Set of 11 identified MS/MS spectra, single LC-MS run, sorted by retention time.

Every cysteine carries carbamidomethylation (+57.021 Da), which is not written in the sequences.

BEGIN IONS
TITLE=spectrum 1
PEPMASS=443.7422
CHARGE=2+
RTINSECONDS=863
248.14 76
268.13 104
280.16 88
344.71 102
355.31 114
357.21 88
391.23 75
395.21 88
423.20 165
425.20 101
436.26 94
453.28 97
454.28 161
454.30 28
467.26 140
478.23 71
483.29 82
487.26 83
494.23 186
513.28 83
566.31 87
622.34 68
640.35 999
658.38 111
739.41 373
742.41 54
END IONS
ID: FVADVHAK (90%)
Modified residues: none
Calculated mass: 885.4709 Da
Observed mass: 885.470 Da
Interpreted peaks: 640.35 = y6, 739.41 = y7, 423.20 = int. ADVH, 454.28 = y4, 436.26 = y4-H2O, 622.34 = y6-H2O

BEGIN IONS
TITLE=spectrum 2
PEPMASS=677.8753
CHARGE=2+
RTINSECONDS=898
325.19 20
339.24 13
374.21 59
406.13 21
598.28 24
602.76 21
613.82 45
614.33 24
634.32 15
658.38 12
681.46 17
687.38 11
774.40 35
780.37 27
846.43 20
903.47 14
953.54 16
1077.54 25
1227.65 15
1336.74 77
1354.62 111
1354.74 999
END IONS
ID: KPINQSEAIAAGR (90%)
Modified residues: none
Calculated mass: 1353.7365 Da
Source protein: TonB-linked outer membrane protein, SusC/RagA family (SAMN05444388_109154, A0A1M5S7W4)
Taxon: Flavobacterium johnsoniae
Observed mass: 1353.736 Da
Interpreted peaks: 374.21 = y4, 613.82 = y12^2, 774.40 = y8, 780.37 = b7-NH3, 339.24 = b3, 687.38 = y7

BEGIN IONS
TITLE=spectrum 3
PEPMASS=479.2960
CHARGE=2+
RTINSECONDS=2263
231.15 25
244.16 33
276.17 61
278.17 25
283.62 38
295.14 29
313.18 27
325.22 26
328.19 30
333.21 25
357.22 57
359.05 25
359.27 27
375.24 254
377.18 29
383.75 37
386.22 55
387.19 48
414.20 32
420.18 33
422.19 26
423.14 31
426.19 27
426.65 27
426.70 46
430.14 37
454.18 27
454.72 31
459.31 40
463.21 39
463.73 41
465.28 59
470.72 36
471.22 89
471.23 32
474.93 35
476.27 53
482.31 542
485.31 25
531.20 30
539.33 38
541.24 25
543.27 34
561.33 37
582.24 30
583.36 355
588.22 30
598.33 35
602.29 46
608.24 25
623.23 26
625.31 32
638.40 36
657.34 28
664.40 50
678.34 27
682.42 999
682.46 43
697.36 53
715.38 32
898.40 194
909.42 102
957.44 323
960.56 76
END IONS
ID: FKVTPPLR (90%)
Modified residues: none
Calculated mass: 956.5807 Da
Observed mass: 956.577 Da
Interpreted peaks: 682.42 = y6, 482.31 = y4, 583.36 = y5, 375.24 = b3, 276.17 = b2, 465.28 = y4-NH3, 278.17 = b5-H2O^2

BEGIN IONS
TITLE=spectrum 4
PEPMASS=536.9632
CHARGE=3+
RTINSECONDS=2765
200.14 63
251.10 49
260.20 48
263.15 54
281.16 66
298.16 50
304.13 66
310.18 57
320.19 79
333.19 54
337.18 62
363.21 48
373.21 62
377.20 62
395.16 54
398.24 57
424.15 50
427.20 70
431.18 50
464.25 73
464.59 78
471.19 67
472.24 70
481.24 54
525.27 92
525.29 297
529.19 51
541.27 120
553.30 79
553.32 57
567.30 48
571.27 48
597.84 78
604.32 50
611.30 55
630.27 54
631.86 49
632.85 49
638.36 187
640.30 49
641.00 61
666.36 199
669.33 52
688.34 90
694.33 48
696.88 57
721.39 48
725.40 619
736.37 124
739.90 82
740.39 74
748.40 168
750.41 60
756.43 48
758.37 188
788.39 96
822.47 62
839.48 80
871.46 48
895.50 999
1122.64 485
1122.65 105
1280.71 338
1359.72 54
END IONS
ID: ISQSAGGIGLSIHNVR (90%)
Modified residues: none
Calculated mass: 1607.8744 Da
Observed mass: 1607.868 Da
Interpreted peaks: 895.50 = y8, 725.40 = y6, 1122.64 = y11, 1280.71 = y13, 525.29 = y4, 638.36 = y5, 748.40 = y15^2, 739.90 = y15-NH3^2, 553.30 = y11-NH3^2, 263.15 = y4^2, 631.86 = y13-H2O^2, 363.21 = y6^2

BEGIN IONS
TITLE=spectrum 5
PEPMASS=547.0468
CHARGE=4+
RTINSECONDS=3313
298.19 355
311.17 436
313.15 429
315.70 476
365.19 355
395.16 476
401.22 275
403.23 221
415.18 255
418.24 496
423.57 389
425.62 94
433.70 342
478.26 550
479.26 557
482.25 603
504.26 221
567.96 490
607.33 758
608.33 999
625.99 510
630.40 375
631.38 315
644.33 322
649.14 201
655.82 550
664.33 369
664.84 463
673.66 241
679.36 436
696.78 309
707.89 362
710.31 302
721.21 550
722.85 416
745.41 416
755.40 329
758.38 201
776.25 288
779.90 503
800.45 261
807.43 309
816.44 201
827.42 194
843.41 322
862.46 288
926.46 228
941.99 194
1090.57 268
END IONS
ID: LRMEINSKPEELDVLDRK (90%)
Modified residues: none
Calculated mass: 2184.1573 Da
Source protein: Chaperone protein ClpB (clpB, A0A1J7CHJ3)
Taxon: Flavobacterium johnsoniae
Observed mass: 2184.158 Da
Interpreted peaks: 607.33 = y10^2, 478.26 = b8-NH3^2, 655.82 = b11-NH3^2, 418.24 = y3, 315.70 = y5^2, 664.84 = b11^2 M+1, 745.41 = y6, 630.40 = y5, 664.33 = b11^2, 827.42 = b7-NH3, 941.99 = b16^2

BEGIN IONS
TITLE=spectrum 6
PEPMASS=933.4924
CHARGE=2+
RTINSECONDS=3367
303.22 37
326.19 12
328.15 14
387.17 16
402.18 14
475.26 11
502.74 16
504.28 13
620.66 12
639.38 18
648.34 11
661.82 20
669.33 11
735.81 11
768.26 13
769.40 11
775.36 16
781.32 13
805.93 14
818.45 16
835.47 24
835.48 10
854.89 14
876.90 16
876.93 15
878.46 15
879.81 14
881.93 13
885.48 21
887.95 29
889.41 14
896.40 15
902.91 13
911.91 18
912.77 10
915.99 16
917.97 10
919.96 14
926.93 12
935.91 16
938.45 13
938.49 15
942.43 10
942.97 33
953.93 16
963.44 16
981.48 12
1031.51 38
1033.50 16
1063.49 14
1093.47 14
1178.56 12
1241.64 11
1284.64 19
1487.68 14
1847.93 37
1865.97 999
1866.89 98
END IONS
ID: KEFVALFPDATATGDKR (90%)
Modified residues: none
Calculated mass: 1864.9683 Da
Source protein: RagB/SusD domain protein (Fjoh_1406, A5FK32)
Taxon: Flavobacterium johnsoniae
Observed mass: 1864.970 Da
Interpreted peaks: 1865.97 = p, 1031.51 = y10, 303.22 = y2, 835.47 = b7, 818.45 = b7-NH3, 504.28 = b4, 475.26 = y4

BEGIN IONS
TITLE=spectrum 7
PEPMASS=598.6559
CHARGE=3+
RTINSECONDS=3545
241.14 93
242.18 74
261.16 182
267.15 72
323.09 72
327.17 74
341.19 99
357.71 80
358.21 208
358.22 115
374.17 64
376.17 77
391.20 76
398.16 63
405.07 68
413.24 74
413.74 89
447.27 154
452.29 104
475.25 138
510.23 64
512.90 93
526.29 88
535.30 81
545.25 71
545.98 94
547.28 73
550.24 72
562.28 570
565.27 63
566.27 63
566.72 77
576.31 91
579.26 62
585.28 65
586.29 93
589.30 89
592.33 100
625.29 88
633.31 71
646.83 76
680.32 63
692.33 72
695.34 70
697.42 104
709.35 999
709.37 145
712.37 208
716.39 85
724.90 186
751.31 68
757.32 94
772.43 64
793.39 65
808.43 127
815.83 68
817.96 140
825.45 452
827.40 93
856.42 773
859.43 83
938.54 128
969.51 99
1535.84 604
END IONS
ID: IKVQNNQLFFSVDNK (99%)
Modified residues: none
Calculated mass: 1792.9472 Da
Observed mass: 1792.946 Da
Interpreted peaks: 709.35 = y6, 856.42 = y7, 562.28 = y5, 825.45 = b7, 261.16 = y2, 475.25 = y4, 938.54 = b8, 808.43 = b7-NH3, 452.29 = b4-NH3, 969.51 = y8, 242.18 = b2, 413.24 = b7^2, 692.33 = y6-NH3, 545.25 = y5-NH3

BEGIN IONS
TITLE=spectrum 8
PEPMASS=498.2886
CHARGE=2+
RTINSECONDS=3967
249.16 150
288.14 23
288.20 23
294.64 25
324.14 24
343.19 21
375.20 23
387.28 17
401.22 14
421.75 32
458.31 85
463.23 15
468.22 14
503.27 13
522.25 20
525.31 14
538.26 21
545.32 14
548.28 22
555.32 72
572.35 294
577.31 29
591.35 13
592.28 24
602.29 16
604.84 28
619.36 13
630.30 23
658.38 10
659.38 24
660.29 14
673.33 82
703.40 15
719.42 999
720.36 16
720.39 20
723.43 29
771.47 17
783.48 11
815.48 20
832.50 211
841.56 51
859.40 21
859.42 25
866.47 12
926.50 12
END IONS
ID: YLFNAVIR (99%)
Modified residues: none
Calculated mass: 994.5600 Da
Source protein: SusC-like TonB-dependent receptor (Fjoh_2020, A5FIC3)
Taxon: Flavobacterium johnsoniae
Observed mass: 994.563 Da
Interpreted peaks: 719.42 = y6, 572.35 = y5, 832.50 = y7, 249.16 = a2, 458.31 = y4, 555.32 = y5-NH3, 592.28 = b5-NH3, 288.20 = y2, 375.20 = int. LFN, 538.26 = b4, 815.48 = y7-NH3, 387.28 = y3

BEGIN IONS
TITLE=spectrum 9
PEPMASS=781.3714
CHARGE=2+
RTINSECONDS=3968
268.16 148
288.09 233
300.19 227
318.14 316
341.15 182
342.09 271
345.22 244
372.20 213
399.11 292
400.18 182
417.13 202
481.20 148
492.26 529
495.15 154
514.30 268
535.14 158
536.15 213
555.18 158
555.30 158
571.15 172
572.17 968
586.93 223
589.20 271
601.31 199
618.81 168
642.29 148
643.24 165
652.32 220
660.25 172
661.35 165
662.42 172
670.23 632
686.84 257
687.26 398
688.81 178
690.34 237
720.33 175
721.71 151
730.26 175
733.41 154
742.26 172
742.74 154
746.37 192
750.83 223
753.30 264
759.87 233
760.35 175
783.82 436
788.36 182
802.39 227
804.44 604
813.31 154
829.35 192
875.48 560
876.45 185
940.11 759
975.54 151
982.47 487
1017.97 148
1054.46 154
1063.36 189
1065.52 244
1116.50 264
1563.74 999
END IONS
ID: GDDEGNVAAQLM[Oxidation]GIR (99%)
Modified residues: oxidation on M12
Calculated mass: 1560.7202 Da
Source protein: Starch-binding associating with outer membrane (SAMN05444388_101373, A0A1M5GES7)
Taxon: Flavobacterium johnsoniae
Observed mass: 1560.728 Da
Interpreted peaks: 670.23 = b7-NH3, 804.44 = y7, 875.48 = y8, 492.26 = y4, 687.26 = b7, 399.11 = b4-H2O, 686.84 = y13-NH3^2, 345.22 = y3, 288.09 = b3, 417.13 = b4, 400.18 = int. EGNV, 571.15 = b6-NH3, 733.41 = y6

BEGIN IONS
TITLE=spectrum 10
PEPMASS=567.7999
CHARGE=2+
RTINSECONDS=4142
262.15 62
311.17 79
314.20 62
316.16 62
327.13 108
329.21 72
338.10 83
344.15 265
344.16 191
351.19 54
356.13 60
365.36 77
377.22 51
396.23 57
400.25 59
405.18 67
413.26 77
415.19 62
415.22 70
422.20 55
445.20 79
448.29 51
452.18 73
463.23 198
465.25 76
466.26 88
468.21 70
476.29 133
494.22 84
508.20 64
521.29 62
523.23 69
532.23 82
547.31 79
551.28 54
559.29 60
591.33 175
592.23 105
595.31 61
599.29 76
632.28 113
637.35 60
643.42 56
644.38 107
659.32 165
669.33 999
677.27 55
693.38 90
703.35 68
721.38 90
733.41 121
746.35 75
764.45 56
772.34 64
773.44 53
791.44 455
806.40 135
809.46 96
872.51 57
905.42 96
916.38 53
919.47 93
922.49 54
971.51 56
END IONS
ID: SLKFPFAPGNG (90%)
Modified residues: none
Calculated mass: 1133.5869 Da
Observed mass: 1133.585 Da
Interpreted peaks: 791.44 = b7, 344.15 = y4, 463.23 = int. FPFA, 659.32 = y7, 806.40 = y8, 476.29 = b4, 327.13 = y4-NH3, 329.21 = b3, 415.19 = y5, 559.29 = p-NH3^2, 396.23 = b7^2, 773.44 = b7-H2O, 448.29 = a4

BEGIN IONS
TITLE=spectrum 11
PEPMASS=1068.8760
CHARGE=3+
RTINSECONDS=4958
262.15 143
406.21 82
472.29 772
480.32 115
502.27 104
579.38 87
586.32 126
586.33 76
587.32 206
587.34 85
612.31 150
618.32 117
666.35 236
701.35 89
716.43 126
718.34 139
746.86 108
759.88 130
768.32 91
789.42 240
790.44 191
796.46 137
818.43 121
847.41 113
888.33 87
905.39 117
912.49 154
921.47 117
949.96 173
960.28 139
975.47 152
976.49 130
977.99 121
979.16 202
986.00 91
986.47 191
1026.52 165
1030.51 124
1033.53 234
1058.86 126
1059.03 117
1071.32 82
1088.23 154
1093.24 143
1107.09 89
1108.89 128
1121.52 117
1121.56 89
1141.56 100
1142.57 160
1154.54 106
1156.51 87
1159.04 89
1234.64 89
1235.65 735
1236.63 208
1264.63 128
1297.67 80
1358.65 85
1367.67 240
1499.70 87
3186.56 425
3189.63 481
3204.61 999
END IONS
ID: KMVELLDEYIPFVTGSEINDDPLNPISR (90%)
Modified residues: none
Calculated mass: 3203.6060 Da
Observed mass: 3203.606 Da
Interpreted peaks: 3204.61 = p, 472.29 = y4, 1235.65 = y11-H2O, 789.42 = b13^2, 666.35 = b11^2, 1033.53 = y19-H2O^2, 1236.63 = y11-NH3, 1026.52 = y9, 796.46 = y7, 976.49 = b17^2, 618.32 = y11-H2O^2, 502.27 = int. PFVTG, 986.00 = y18^2, 1121.56 = b9, 1234.64 = b10, 1358.65 = b24-NH3^2, 586.33 = y5

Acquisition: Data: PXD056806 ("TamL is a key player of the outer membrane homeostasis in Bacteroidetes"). Sample species: Flavobacterium johnsoniae. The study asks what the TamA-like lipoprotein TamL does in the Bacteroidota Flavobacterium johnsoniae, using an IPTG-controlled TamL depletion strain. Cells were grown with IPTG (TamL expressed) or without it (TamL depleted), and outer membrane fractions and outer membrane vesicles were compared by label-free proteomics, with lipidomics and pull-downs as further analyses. Sample conditions: medium: CYE medium. For digestion, trypsin was used. Data were collected on timsTOF Pro.